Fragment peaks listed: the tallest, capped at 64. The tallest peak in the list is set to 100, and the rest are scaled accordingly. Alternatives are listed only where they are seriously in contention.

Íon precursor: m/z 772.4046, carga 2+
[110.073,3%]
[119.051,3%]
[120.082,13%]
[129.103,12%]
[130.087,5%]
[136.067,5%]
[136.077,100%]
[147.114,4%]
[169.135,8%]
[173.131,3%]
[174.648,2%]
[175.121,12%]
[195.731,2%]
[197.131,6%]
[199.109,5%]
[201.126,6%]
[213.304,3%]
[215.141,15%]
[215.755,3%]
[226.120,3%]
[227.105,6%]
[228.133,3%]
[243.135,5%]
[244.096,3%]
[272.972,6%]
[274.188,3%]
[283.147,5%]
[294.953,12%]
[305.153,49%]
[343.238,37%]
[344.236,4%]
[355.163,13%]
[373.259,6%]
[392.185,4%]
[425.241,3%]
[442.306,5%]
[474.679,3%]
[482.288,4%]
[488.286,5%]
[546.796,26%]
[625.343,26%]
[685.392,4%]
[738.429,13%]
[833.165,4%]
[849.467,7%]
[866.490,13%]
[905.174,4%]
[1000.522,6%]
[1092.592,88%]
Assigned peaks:
m/z 175.121: y1 +R
m/z 274.188: y2 +V
m/z 373.259: y3 +V
m/z 488.286: y4 +D
m/z 625.343: y5 +H
m/z 738.429: y6 +I
m/z 866.490: y7 +Q
m/z 1092.592: y9 +PE
m/z 546.796: y9++
m/z 305.153: b2 +[+42.0106]-VY
m/z 849.467: y7-NH3
m/z 425.241: y7-NH3++
m/z 199.109: internal-PE-CO
m/z 227.105: internal-PE
m/z 355.163: internal-PEQ
m/z 110.073: immonium H
m/z 120.082: immonium F
m/z 136.077: immonium Y
Putative peptide: [+42.0106]-VYFPEQIHDVVR (secure)
Calculated monoisotopic mass: 1542.7831 Da; Intensity explained: 68%; Protein: Neutral cholesterol ester hydrolase 1 (NCEH1, Q6PIU2); Taxon: Homo sapiens; Neutral mass: 1542.795 Da; Order not fixed by the main ion series: V1-Y2, P4-E5

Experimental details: Sample: Homo sapiens. Cleaved with trypsin. Tandem mass spectra were obtained by HCD.